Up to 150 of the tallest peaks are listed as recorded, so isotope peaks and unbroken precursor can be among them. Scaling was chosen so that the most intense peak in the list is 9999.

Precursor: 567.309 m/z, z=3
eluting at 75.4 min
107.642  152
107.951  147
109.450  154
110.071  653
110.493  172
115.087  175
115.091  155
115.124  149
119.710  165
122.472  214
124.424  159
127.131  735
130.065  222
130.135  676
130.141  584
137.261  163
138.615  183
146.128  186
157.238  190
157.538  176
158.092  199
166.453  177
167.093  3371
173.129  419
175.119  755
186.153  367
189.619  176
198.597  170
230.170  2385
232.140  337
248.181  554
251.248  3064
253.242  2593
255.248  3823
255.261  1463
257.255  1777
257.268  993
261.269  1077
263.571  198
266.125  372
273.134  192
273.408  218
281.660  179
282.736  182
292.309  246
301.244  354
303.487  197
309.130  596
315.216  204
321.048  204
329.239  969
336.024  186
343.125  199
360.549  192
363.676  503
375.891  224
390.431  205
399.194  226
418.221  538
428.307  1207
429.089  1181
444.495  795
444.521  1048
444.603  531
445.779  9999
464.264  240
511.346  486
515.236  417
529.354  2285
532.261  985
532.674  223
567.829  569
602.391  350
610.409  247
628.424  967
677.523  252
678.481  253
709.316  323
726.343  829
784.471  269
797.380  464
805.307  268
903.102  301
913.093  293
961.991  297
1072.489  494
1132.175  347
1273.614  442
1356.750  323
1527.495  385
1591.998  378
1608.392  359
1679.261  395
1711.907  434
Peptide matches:
1) [TMT6plex]-VVTVSSTAH[Carbamidomethyl]NWGR: good, 90%
Monoisotopic mass: 1698.9005 Da
Intensity explained: 28%
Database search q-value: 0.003
Taxon: Cyprinodon variegatus
Precursor neutral mass: 1698.905 Da
Residues the ladder does not order: S5-T7
Peaks accounted for:
230.170  tag ion
529.354  b3
428.307  b2
532.261  y4
329.239  b1
628.424  b4
726.343  y5
175.119  y1
127.131  reporter ion
130.135  reporter ion
110.071  immonium H
130.141  reporter ion
418.221  y3
363.676  y5^2
1072.489  y9
511.346  b3-H2O
797.380  y6
515.236  y4-NH3
301.244  a1
232.140  y2
709.316  y5-NH3
784.471  b6-H2O
610.409  b4-H2O
399.194  y6^2
158.092  y1-NH3

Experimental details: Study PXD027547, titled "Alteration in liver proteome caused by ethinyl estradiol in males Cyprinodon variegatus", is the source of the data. Derived from Cyprinodon variegatus. Recorded for this sample: run type: fraction series; material: liver; sex: male; TMT mix: 5 ethinyl estradiol 100 ng/L pools and 5 solvent control (DMSO) pools; time: 7 days exposure. Proteins were proteolysed with trypsin. What were the spectra measured on? LTQ Orbitrap Elite.